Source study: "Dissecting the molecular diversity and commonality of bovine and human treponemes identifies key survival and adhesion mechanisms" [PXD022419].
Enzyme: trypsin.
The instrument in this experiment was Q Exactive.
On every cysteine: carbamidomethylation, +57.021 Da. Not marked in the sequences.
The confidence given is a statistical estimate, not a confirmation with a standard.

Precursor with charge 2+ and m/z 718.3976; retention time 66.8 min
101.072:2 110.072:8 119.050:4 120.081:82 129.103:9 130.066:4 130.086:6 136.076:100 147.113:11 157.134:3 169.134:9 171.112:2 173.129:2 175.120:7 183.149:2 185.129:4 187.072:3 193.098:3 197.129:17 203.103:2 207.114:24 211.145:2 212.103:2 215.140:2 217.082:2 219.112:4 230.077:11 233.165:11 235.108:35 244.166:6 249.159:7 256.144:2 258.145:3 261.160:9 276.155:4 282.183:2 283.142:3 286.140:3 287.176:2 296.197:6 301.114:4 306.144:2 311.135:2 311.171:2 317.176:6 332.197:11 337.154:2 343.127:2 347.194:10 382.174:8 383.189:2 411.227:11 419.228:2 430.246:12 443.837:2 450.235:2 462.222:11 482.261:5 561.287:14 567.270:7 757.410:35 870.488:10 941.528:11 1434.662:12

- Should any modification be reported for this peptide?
  No, none.

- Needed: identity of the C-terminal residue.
  Residue: lysine (K).

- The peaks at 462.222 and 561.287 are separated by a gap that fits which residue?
  The gap amounts to 99.065; the matching residue is valine (V) at residue mass 99.068.

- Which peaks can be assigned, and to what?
  147.113: y1 +K, 276.155: y2 +E, 347.194: y3 +A, 462.222: y4 +D, 561.287: y5 +V, 757.410: y7 +PV, 870.488: y8 +L, 941.528: y9 +A, 235.108: b2 +YA, 382.174: b3 +F, 129.103: y1-H2O, 130.086: y1-NH3, 258.145: y2-H2O, 207.114: a2, 157.134: int LA-CO, 169.134: int PV-CO, 183.149: int LP-CO, 185.129: int LA, 187.072: int DA, 197.129: int PV, 211.145: int LP, 219.112: int AF, 233.165: int FL-CO, 261.160: int FL, 282.183: int ALP, 286.140: int VDA, 296.197: int PVV, 332.197: int AFL, 411.227: int PVVD, 482.261: int PVVDA, 120.081: Imm-F, 136.076: Imm-Y

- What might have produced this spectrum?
  * YAFLALPVVDAEK (99%)

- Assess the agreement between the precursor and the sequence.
  Calc. m/z 718.3952, error +3.3 ppm.